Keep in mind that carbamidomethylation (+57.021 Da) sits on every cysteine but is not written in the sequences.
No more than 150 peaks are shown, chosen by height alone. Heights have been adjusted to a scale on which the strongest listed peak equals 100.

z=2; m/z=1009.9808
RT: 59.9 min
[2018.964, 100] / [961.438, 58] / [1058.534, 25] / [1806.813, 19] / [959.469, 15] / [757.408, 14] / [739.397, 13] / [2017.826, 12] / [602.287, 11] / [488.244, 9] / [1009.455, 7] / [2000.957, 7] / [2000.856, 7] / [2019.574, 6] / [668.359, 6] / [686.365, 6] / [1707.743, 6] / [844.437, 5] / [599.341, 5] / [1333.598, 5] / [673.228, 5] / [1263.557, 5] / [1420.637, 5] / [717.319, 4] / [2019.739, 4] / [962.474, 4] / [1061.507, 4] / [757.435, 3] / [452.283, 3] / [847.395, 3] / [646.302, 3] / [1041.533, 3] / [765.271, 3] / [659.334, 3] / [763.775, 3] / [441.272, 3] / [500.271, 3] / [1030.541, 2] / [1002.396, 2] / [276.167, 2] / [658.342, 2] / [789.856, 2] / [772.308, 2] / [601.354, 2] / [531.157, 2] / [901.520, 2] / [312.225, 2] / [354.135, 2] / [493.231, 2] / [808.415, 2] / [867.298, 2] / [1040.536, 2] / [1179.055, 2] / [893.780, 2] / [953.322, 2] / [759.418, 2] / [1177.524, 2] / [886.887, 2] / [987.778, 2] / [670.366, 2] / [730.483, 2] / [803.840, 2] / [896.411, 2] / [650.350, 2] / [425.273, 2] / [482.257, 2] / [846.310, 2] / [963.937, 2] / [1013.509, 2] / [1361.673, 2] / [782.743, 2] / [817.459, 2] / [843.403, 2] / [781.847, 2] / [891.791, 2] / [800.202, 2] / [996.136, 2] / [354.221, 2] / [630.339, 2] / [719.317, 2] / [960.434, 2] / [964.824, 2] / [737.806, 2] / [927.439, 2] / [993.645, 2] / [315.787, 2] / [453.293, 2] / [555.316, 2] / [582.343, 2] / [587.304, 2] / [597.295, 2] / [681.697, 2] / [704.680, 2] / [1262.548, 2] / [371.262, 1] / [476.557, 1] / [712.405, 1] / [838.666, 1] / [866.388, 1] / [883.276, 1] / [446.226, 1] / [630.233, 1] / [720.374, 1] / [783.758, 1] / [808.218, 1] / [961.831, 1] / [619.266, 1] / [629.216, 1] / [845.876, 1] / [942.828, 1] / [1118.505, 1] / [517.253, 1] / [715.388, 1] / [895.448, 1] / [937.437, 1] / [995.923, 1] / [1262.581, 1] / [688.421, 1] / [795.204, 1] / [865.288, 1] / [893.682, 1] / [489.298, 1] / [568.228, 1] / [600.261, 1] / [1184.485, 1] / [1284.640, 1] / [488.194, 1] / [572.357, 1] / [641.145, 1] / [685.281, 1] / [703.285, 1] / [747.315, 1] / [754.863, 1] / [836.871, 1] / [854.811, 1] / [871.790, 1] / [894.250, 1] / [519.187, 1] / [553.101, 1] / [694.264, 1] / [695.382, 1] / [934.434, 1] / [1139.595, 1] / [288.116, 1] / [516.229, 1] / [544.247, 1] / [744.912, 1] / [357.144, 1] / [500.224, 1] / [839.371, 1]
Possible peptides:
- LVVEGTSASDVPFDNPDTR (99%)
PTMs: none
Chemical formula: C86H135N23O33
Share of listed intensity explained: 57%
Bond coverage: 13 of 18
Residues whose order the peaks leave open: L1-V2, G5-T6, P12-F13, P16-D17, T18-R19
Annotation:
mz,ion
276.167,y2+
312.225,b3+
441.272,b4+
488.244,y4+
599.341,b6+
602.287,y5+
668.359,b7-H2O+
686.365,b7+
717.319,y6+
739.397,b8-H2O+
757.408,b8+
789.856,y15++
844.437,b9+
845.876,y16-NH3++
959.469,b10+
961.438,y8+
1030.541,a11+
1040.536,b11-H2O+
1058.534,b11+
1262.548,y11+
1284.640,b13-H2O+
1333.598,y12+
1420.637,y13+
1707.743,y16+
1806.813,y17+
2018.964,p+

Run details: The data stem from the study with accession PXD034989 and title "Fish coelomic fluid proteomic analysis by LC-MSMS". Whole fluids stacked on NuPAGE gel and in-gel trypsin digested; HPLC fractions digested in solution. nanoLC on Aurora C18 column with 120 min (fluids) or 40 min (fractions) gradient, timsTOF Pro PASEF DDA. The sample was digested using trypsin. Spectrometer: timsTOF Pro.